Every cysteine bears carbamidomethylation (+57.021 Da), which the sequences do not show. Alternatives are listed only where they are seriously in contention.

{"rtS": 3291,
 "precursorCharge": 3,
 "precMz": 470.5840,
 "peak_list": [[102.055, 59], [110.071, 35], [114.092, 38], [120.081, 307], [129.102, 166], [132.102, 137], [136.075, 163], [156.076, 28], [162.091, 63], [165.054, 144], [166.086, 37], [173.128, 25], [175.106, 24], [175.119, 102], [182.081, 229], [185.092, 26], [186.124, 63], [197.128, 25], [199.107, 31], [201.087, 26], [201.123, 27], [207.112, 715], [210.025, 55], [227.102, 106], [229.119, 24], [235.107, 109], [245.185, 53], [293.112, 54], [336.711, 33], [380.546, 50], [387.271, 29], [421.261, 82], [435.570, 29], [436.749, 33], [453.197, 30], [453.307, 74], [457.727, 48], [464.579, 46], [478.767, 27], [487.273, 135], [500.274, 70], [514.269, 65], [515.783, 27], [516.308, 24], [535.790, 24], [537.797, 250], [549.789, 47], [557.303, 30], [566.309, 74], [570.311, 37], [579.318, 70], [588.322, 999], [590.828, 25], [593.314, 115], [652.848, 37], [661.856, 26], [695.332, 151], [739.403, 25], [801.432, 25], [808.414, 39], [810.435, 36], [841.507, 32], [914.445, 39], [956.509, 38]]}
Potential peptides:
1. SFTTTAEREIVR, very high
Modifications: none
Molecular formula: C60H100N18O21
Calculated monoisotopic mass: 1408.7310 Da
Error: -0.6 ppm
Backbone bonds with an ion: 9 of 11
Termini: one end was not made by the enzyme
Order not fixed by the main ion series: A6-E7, I10-V11
Interpreted peaks:
ion	m/z
y1	175.119
y3	387.271
y4	516.308
y5 2+	336.711
y7 2+	436.749
y8 2+	487.273
y9 2+	537.797
y10 2+	588.322
y11 2+	661.856
b2	235.107
y8-NH3	956.509
y10-H2O 2+	579.318
y11-H2O 2+	652.848
a2	207.112
prec-H2O 3+	464.579
int AE	201.087
immonium E	102.055
immonium F	120.081

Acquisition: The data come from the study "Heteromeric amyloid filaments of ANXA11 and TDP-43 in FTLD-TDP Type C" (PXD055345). Taxon: Homo sapiens. The sample: material: prefrontal cortex, sarkosyl-insoluble filament extract; clinical group: FTLD-TDP type C; extract: sarkosyl-insoluble, chymotrypsin digest; fraction: 1. Digestion enzyme: chymotrypsin. Instrument and fragmentation method: Q Exactive Plus, HCD.